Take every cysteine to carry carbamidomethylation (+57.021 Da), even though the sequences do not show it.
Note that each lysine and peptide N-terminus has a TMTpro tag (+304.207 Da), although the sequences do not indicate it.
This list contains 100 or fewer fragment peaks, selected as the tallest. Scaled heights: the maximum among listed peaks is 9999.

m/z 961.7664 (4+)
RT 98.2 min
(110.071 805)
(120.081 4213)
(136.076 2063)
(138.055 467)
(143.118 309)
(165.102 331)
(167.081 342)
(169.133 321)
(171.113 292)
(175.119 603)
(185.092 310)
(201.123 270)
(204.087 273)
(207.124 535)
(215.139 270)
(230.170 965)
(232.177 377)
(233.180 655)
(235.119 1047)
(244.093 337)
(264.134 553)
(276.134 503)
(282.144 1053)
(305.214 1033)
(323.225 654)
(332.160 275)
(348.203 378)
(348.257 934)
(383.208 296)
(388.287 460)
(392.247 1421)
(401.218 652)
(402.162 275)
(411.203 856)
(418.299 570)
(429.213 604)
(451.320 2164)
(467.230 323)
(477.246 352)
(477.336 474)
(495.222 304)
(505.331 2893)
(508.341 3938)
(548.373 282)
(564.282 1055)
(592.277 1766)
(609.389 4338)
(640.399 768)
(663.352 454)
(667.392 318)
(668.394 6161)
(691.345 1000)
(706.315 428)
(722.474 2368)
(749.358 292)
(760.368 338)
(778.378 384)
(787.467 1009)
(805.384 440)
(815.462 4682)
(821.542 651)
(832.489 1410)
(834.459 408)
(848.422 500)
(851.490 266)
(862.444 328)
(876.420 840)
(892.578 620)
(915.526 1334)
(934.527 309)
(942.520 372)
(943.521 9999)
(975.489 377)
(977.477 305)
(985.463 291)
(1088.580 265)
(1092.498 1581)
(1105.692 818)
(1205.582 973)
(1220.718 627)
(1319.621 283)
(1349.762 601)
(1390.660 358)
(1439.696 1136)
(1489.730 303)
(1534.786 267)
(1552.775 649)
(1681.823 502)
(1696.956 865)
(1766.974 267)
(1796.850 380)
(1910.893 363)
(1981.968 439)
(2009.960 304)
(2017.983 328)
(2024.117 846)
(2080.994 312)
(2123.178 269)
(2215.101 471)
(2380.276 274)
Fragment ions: 451.320 -> y1 +K, 508.341 -> y2 +G, 609.389 -> y3 +T, 722.474 -> y4 +L, 821.542 -> y5 +V, 892.578 -> y6 +A, 1105.692 -> y9 +GGV, 1220.718 -> y10 +N(+0.98), 1349.762 -> y11 +E, 1696.956 -> y14 +PHI, 392.247 -> b1 +S, 505.331 -> b2 +I, 668.394 -> b3 +Y, 815.462 -> b4 +F, 943.521 -> b5 +Q, 1534.786 -> b10, 2017.983 -> b15-NH3, 1552.775 -> b26-H2O²⁺, 477.336 -> a2, 640.399 -> a3, 787.467 -> a4, 915.526 -> a5, 143.118 -> int. VA-CO, 167.081 -> int. PS-H2O, 171.113 -> int. VA, 185.092 -> int. PS, 207.124 -> int. PH-CO, 215.139 -> int. LT, 235.119 -> int. PH, 244.093 -> int. QD, 264.134 -> int. PPS-H2O, 276.134 -> int. FQ, 282.144 -> int. PPS, 332.160 -> int. PSF, 348.203 -> int. LPH, 402.162 -> int. SAQD, 429.213 -> int. PPSF, 477.246 -> int. PHIE, 495.222 -> int. PSFY, 592.277 -> int. PPSFY, 691.345 -> int. PPSFYV, 110.071 -> Imm-H, 120.081 -> Imm-F, 136.076 -> Imm-Y, 305.214 -> tag ion
Interpretation: SIYFQPPSFYVSAQDLPHIEN(+0.98)GGVAVLTGK
Confidence in the match: near certain
Elemental formula: C166[13C]14H273N37[15N]4O51 | Monoisotopic mass: 3843.0380 Da | Precursor error: -0.4 ppm | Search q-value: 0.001 | From protein: Apoptosis-inducing factor 1, mitochondrial (Aifm1, Q9JM53) | Organism: Rattus norvegicus

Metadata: In terms of species, the sample is from Rattus norvegicus. Experimental condition: material: hippocampus; time: aged (70 weeks old at start); tmt mix: ethanol gavage and water gavage rats; fraction: 10. The enzyme used for digestion was trypsin. The instrument in this experiment was Q Exactive HF.